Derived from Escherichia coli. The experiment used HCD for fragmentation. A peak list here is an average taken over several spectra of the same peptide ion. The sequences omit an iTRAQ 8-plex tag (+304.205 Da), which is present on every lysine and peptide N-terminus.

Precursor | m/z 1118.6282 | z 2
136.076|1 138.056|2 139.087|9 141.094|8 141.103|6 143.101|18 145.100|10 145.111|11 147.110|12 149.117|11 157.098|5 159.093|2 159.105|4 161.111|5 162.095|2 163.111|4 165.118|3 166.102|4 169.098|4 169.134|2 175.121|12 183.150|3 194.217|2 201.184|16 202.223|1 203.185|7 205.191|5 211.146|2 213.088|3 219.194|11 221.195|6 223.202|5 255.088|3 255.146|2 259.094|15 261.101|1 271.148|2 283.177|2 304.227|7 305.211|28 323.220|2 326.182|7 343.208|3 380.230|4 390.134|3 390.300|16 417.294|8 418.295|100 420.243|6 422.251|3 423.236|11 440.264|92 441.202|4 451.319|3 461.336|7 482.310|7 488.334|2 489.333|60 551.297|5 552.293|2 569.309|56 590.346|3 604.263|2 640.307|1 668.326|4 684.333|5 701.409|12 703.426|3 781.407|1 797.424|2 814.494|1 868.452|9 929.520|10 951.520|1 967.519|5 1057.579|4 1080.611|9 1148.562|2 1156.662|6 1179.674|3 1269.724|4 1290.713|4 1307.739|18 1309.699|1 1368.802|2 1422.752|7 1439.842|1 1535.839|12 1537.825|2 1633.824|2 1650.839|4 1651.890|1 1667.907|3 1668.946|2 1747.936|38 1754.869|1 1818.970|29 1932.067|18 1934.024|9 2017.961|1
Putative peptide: IAPDLDQVLVALDEPPAR (99%)
Modifications: only the fixed ones
Molecular formula: C93[13C]7H166N25[15N]O31
Monoisotopic mass: 2235.2418 Da
Bonds covered: 16 of 17
From protein: Sensor protein KdpD (kdpD, P21865)
Location: 363-380
Taxon: Escherichia coli
Residues the ladder does not order: P16-A17
Assigned peaks: 175.121 = y1, 343.208 = y3, 440.264 = y4, 569.309 = y5, 684.333 = y6, 797.424 = y7, 868.452 = y8, 967.519 = y9, 1080.611 = y10, 1179.674 = y11, 590.346 = y11²⁺, 1307.739 = y12, 1422.752 = y13, 1535.839 = y14, 1650.839 = y15, 1747.936 = y16, 1818.970 = y17, 418.295 = b1, 489.333 = b2, 701.409 = b4, 814.494 = b5, 929.520 = b6, 1057.579 = b7, 1156.662 = b8, 1269.724 = b9, 1368.802 = b10, 1439.842 = b11, 1667.907 = b13, 326.182 = y3-NH3, 422.251 = y4-H2O, 423.236 = y4-NH3, 551.297 = y5-H2O, 552.293 = y5-NH3, 1290.713 = y12-NH3, 1633.824 = y15-NH3, 390.300 = a1, 461.336 = a2, 141.103 = int. AP-CO, 169.098 = int. AP, 213.088 = int. PD, 441.202 = int. PDLD, 668.326 = int. PDLDQV, 305.211 = whole tag